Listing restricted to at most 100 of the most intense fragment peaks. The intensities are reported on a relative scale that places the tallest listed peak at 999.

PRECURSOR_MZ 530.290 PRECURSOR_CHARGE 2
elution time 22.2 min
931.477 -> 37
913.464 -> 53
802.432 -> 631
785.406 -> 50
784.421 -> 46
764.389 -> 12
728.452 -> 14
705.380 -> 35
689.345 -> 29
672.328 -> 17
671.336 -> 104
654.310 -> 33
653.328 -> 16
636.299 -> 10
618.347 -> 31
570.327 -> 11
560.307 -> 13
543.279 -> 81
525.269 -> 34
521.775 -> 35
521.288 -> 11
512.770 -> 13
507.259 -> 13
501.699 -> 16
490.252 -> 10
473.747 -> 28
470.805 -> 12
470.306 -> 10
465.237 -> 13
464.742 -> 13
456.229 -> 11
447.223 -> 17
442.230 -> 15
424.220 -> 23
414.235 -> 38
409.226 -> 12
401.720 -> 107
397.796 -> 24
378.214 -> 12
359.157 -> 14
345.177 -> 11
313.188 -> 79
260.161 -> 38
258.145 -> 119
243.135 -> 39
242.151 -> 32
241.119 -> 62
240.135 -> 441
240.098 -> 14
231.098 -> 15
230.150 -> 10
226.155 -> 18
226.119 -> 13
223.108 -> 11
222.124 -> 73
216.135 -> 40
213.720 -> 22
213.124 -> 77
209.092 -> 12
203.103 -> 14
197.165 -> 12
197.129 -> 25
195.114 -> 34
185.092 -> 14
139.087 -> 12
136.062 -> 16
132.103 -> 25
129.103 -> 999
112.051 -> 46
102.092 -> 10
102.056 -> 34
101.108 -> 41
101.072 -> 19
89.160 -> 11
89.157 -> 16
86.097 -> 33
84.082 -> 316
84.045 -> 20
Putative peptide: KEPSKTEQL
Estimated probability: 99%
Mods: none
Intensity explained: 61%
Cleavages seen: 7 of 8
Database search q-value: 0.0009
Source protein: Angiomotin (AMOT, Q4VCS5)
Organism: Homo sapiens
Neutral mass: 1058.565 Da
Fragment assignments: 802.432 y(7), 240.135 b(2)-H2O, 84.082 immonium K-NH3, 258.145 b(2), 401.720 y(7)^2, 671.336 PSKTEQ internal, 543.279 PSKTE internal, 313.188 PSK internal, 241.119 b(2)-NH3, 913.464 y(8)-H2O, 785.406 y(7)-NH3, 784.421 y(7)-H2O, 101.108 a(1), 216.135 SK internal, 243.135 y(2)-NH3, 260.161 y(2), 414.235 a(4), 931.477 y(8), 521.775 precursor-NH3^2, 705.380 y(6), 102.056 immonium E, 86.097 immonium L/I, 242.151 y(2)-H2O, 618.347 y(5), 132.103 y(1), 424.220 b(4)-H2O, 84.045 immonium E-H2O, 101.072 immonium Q, 231.098 TE internal, 442.230 b(4), 203.103 TE-CO internal, 185.092 PS internal, 359.157 TEQ internal, 464.742 b(8)^2, 521.288 precursor-H2O^2, 570.327 b(5), 456.229 b(8)-NH3^2, 490.252 y(4), 230.150 a(2)

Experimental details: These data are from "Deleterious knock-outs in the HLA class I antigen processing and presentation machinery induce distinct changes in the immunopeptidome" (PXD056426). Taxonomy: Homo sapiens. Sample details: strain: HAP1; material: cultured cells; extract: HLA class I immunopeptides (W6/32 immunoprecipitation). The peptides were measured without protease digestion. MS instrument: Q Exactive HF | fragmentation: HCD.